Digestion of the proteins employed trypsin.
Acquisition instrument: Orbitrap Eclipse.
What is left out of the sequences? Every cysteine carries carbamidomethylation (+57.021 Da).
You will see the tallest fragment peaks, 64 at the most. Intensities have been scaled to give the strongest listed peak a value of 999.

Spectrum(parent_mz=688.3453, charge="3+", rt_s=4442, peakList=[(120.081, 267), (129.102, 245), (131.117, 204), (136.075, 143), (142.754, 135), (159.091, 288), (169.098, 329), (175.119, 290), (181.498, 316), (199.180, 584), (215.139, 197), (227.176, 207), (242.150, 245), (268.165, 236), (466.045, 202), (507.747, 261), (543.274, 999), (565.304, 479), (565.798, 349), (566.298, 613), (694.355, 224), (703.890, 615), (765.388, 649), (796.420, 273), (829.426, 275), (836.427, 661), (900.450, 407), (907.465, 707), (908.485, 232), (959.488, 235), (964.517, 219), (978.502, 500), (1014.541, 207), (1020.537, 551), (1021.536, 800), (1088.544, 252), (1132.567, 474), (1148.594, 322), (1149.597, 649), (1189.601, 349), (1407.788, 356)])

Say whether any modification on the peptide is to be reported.
No, nothing to report.

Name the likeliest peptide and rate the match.
RTNVGETAANAAAAAEAFATR
Certainty: 99%
Other possibilities: nothing close

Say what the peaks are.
[(120.081, "immonium F"), (175.119, "y1"), (507.747, "b10(2+)"), (543.274, "b11(2+)"), (565.304, "y5"), (694.355, "y6"), (765.388, "y7"), (829.426, "b8"), (836.427, "y8"), (900.450, "b9"), (907.465, "y9"), (978.502, "y10")]

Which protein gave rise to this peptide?
Glycerol-3-phosphate-acyltransferase (TGRH88_072770, A0A7J6K375), residues 422 to 442.